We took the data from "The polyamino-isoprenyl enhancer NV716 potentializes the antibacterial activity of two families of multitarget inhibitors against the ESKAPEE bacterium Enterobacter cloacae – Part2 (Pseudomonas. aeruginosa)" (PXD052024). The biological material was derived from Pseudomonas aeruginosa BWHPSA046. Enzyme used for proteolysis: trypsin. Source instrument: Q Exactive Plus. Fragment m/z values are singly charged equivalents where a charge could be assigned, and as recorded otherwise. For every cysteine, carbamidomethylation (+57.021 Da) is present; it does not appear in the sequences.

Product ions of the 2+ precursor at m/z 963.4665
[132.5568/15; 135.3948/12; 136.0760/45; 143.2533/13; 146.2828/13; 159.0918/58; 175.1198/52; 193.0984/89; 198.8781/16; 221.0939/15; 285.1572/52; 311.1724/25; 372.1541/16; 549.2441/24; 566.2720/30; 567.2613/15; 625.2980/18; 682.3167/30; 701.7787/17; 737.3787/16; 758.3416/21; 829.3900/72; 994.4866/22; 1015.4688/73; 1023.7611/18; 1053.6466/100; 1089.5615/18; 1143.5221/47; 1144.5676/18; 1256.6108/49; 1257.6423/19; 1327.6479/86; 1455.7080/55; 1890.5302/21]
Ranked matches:
  VGQWQALQWFGSEAYR (99%)
Mods: none
Formula: C90H124N24O24
Monoisotopic mass: 1924.9220 Da
Precursor error: -1.9 ppm
Intensity explained: 54%
Backbone bonds with an ion: 10 of 15
Order taken from the database: V1-Q3, S12-Y15
Ions assigned: [(1327.65, "y11"), (1015.47, "y8"), (829.39, "y7"), (159.09, "Imm-W"), (1455.71, "y12"), (285.16, "b3"), (175.12, "y1"), (1256.61, "y10"), (1143.52, "y9"), (136.08, "Imm-Y"), (682.32, "y6"), (625.30, "y5")]